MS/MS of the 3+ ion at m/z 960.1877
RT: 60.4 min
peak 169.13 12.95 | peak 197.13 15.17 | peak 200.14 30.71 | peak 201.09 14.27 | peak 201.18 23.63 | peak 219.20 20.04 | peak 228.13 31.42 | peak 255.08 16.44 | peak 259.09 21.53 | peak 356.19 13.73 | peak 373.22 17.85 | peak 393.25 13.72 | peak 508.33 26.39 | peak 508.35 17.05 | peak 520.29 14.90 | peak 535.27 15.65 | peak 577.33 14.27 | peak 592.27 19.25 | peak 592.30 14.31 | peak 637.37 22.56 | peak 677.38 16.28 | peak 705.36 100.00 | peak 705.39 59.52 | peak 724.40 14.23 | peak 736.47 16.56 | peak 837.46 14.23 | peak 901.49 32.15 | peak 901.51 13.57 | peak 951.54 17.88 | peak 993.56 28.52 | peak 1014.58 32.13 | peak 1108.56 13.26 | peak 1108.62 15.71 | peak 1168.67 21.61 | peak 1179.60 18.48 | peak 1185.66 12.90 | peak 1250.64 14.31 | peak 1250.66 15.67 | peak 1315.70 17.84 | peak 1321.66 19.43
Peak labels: int PV-CO 169.13, int PV 197.13, int AE 201.09, int EE 259.09, y3-NH3 356.19, y3 373.22, y4 520.29, b2 535.27, b3 592.30, a4 677.38, b4 705.36, y7 837.46, b6 901.49, y9 993.56, b7 1014.58, y10 1108.56, b9-H2O 1168.67, y11 1179.60, y12 1250.66, b10 1315.70
First choice: (itraq8)-DDGIPVITAEELAAADGVLFGFPTR [0.99]
Mods: an iTRAQ 8-plex tag on the N-terminus | Error: +12.0 ppm | Share of listed intensity explained: 52% | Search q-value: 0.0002

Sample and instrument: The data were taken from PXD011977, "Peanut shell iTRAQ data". Organism: Arachis hypogaea. Sample conditions: run type: fraction series; material: shell; extract: high-pH reversed-phase peptide fraction; itraq channels: mixed treatment conditions. The proteins had been digested by trypsin. Recorded on TripleTOF 5600.